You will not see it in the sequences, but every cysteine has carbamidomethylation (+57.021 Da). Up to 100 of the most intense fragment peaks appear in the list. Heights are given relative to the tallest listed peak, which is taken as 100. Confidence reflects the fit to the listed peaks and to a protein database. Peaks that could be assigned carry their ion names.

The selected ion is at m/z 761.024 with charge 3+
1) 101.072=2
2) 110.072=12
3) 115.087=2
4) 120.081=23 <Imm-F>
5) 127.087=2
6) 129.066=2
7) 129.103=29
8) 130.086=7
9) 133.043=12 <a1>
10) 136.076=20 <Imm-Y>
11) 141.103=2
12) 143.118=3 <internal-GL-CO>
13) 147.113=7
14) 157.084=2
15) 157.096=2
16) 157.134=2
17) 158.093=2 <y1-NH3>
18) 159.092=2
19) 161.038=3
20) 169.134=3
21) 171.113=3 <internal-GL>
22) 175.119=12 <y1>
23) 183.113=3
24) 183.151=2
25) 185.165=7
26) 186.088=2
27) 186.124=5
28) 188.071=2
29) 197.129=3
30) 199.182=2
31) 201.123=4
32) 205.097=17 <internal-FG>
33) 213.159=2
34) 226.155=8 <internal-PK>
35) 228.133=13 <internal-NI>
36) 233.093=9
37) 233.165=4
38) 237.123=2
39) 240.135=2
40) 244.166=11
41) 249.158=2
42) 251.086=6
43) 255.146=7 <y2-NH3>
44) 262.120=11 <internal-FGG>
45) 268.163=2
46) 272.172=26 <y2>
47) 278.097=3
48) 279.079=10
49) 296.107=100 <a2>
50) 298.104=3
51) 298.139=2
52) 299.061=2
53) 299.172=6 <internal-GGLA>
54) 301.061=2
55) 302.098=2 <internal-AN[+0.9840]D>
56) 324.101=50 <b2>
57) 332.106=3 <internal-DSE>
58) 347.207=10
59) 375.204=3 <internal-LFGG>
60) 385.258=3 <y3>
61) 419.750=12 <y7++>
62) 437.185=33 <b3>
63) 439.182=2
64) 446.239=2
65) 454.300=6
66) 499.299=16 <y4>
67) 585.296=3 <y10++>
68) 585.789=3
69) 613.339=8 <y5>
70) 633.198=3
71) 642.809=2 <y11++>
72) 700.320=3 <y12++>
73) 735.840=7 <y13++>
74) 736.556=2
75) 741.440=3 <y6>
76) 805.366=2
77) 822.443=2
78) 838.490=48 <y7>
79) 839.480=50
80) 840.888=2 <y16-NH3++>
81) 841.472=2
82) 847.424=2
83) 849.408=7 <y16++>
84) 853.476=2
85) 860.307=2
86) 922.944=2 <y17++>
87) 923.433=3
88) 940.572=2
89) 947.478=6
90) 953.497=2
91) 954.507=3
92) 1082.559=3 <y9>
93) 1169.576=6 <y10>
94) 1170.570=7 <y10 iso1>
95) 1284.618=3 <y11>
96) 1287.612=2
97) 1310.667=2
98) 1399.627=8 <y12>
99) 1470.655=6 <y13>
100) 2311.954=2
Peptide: CYLFGGLAN[+0.9840]DSEDPKNNIPR - 99%
Elemental formula: C98H149N27O34S
Calculated monoisotopic mass: 2280.0481 Da
Intensity explained: 64%
Protein match: Host cell factor 1 (HCFC1, P51610)
Location: 149-168
Organism: Homo sapiens
Order taken from the database: C1-Y2, G5-L7, E12-D13

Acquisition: The origin of the sample is Homo sapiens. Sample conditions: material: peripheral blood mononuclear cells; treatment: untreated control; extract: nuclear proteins; method: Q Exactive LC-MS/MS. Protein digestion was performed with trypsin. Method used for fragmentation: HCD.